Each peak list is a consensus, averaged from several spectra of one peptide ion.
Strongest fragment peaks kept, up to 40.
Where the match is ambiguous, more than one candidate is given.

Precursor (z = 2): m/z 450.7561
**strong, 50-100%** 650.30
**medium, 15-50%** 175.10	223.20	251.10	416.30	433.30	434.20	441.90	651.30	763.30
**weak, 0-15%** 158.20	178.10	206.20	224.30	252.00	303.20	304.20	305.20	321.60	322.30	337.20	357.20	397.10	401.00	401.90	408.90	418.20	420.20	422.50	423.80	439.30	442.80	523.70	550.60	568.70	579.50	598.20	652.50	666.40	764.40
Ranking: {"HIAYLGAR": "confident"}
Monoisotopic mass: 899.4977 Da | Share of listed intensity explained: 69% | Bond coverage: 6 of 7 | Organism: Escherichia coli
Peaks accounted for:
* 175.10 = y1+
* 303.20 = y3+
* 416.30 = y4+
* 579.50 = y5+
* 650.30 = y6+
* 763.30 = y7+
* 251.10 = b2+
* 322.30 = b3+
* 598.20 = b5+
* 304.20 = b3-H2O+
* 223.20 = a2+
* 441.90 = p-H2O++
* 651.30 = y6+ 13C
* 764.40 = y7+ 13C

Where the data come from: The sample was taken from Escherichia coli. Peptides were fragmented with CID. MS2 resolution: low (0.5 m/z tolerance).